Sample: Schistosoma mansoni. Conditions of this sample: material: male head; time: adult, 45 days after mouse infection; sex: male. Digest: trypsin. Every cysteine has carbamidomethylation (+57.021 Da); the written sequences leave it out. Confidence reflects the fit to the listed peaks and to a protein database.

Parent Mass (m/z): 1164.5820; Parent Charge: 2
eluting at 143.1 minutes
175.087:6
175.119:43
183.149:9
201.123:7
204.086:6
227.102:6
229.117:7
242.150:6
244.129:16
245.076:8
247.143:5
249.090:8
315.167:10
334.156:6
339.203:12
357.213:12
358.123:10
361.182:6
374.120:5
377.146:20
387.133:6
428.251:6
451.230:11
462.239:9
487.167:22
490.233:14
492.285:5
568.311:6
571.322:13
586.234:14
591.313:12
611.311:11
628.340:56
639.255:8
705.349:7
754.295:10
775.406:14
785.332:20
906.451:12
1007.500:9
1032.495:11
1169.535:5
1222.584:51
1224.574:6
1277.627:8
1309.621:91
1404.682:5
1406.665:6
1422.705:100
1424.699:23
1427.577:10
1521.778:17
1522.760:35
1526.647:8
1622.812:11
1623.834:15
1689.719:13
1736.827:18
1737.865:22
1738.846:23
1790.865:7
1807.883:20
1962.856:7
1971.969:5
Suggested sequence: KDLYANTVLSGGTTMFPGIADR with an M+1 precursor
Certainty: 0.75
Alternative assignments: KDLYAN[Deamidated]TVLSGGTTMFPGIADR, 0.15
From protein: Actin-2 (P53471)
Protein positions: 292-313
Interpreted peaks for the first candidate: y1 +R (175.119), y3 +AD (361.182), y6 +PGI (628.340), y7 +F (775.406), y8 +M (906.451), y9 +T (1007.500), y12 +GGT (1222.584), y13 +S (1309.621), y14 +L (1422.705), y15 +V (1521.778), y16 +T (1622.812), y18 +AN (1807.883), b2 +KD (244.129), b3 +L (357.213), b5 +YA (591.313), b6 +N (705.349), y6-NH3 (611.311), y18-NH3 (1790.865), b2-NH3 (227.102), b3-H2O (339.203), b14-NH3 (1404.682), internal TV (201.123), internal DL (229.117), internal GIA (242.150), internal NTV (315.167), internal NTVL (428.251)